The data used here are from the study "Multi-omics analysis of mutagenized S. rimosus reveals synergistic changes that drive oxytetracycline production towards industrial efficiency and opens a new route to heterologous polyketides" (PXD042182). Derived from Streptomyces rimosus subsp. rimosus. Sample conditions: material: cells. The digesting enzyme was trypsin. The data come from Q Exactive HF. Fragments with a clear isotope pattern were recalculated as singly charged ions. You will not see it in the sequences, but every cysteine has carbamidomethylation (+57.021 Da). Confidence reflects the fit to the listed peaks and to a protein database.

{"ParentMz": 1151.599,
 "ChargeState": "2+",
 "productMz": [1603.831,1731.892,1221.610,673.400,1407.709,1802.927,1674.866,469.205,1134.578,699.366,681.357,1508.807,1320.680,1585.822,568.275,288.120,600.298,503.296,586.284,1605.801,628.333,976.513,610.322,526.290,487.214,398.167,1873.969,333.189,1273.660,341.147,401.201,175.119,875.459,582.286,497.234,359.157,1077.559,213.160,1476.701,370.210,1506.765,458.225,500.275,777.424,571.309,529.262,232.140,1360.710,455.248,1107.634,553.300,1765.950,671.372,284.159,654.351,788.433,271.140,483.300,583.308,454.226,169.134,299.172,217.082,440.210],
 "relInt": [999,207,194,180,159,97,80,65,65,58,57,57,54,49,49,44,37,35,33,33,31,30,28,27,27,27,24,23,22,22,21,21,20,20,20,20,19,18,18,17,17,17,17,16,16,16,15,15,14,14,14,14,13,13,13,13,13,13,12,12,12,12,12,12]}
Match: VLSEAAGAPVSVSGTTSDGLGLTGR
Match probability: 99%
Modifications: none; Elemental formula: C96H164N28O37; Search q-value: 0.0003; Protein match: 2-C-methyl-D-erythritol 2,4-cyclodiphosphate synthase (ispF, A0ABY3Z2G8); Protein's organism: Streptomyces rimosus; Precursor neutral mass: 2301.183 Da
Peak assignments: y1 = 175.12, y2 = 232.14, y3 = 333.19, y5 = 503.30, y7 = 673.40, y8 = 788.43, y9 = 875.46, y10 = 976.51, y11 = 1077.56, y12 = 1134.58, y13 = 1221.61, y14 = 1320.68, y15 = 1407.71, y16 = 1506.77, y17 = 1603.83, y18 = 1674.87, y19 = 1731.89, y20 = 1802.93, y21 = 1873.97, b2 = 213.16, b5 = 500.28, b6 = 571.31, b7 = 628.33, b8 = 699.37, y17-H2O = 1585.82, b6-H2O = 553.30, b7-H2O = 610.32, b8-H2O = 681.36, a8 = 671.37, internal-SE = 217.08, internal-AAGA = 271.14, internal-PVS = 284.16, internal-SEA = 288.12, internal-SEAA = 359.16, internal-LSEA = 401.20